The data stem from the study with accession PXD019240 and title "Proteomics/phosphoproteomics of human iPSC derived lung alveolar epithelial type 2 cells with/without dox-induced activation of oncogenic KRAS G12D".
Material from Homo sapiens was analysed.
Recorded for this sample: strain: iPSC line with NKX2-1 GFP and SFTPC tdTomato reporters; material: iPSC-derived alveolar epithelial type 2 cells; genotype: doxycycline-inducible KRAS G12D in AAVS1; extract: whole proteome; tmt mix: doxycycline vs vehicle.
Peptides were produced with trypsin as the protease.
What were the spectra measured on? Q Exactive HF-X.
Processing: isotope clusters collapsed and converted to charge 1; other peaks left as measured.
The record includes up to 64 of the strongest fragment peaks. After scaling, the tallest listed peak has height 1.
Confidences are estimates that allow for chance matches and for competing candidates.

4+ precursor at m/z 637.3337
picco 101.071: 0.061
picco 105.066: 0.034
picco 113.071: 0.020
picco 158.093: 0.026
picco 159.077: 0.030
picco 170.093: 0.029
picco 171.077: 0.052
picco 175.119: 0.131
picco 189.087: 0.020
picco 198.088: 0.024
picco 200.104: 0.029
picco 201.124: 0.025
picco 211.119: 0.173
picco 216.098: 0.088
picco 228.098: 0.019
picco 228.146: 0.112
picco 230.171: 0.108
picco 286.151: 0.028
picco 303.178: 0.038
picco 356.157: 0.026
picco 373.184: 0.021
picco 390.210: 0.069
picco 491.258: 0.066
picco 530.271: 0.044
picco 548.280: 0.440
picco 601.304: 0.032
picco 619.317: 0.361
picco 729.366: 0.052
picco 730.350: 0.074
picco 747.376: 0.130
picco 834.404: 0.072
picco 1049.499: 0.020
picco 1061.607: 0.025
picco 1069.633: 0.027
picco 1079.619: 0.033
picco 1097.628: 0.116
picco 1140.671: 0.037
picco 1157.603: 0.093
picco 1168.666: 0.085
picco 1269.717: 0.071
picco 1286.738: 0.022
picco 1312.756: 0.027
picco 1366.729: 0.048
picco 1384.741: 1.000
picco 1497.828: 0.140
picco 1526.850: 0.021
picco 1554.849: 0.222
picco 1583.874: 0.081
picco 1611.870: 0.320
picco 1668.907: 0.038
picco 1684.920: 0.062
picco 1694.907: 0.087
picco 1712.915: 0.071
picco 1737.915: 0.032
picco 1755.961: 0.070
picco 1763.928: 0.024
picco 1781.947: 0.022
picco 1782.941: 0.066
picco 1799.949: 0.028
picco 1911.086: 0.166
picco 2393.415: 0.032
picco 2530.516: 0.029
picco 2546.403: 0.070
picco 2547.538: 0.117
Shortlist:
* ARPPSGSSK(+229.16)ATDLGGTSQAGTSQR (99%)
Chemical formula: C100[13C]4H177N34[15N]O39
Calculated mass: 2545.3047 Da
Error: +0.4 ppm
Intensity explained: 83%
Bond coverage: 16 of 23
Source protein: Zinc finger CCCH-type antiviral protein 1 (ZC3HAV1, Q7Z2W4)
Organism: Homo sapiens
Assigned peaks: 1384.741 = b12, 548.280 = y5, 619.317 = y6, 1611.870 = b15, 1554.849 = b14, 211.119 = b2-NH3, 1497.828 = b13, 175.119 = y1, 747.376 = y7, 1097.628 = b9, 228.146 = b2, 230.171 = tag ion, 216.098 = internal-SQ, 1694.907 = b16-H2O, 1168.666 = b10, 1583.874 = a15, 730.350 = y7-NH3, 834.404 = y8, 1269.717 = b11, 1712.915 = b16, 390.210 = y3, 491.258 = y4, 1684.920 = a16, 101.071 = imm Q, 729.366 = y7-H2O, 171.077 = internal-TS-H2O, 1366.729 = b12-H2O, 530.271 = y5-H2O, 303.178 = y2, 1140.671 = a10, 1079.619 = b9-H2O, 601.304 = y6-H2O, 159.077 = internal-GT, 200.104 = internal-QA, 1799.949 = b17, 286.151 = y2-NH3, 1069.633 = a9, 158.093 = y1-NH3, 198.088 = internal-SQ-H2O, 1781.947 = b17-H2O, 373.184 = y3-NH3, 1526.850 = a14, 1049.499 = y11, 189.087 = internal-TS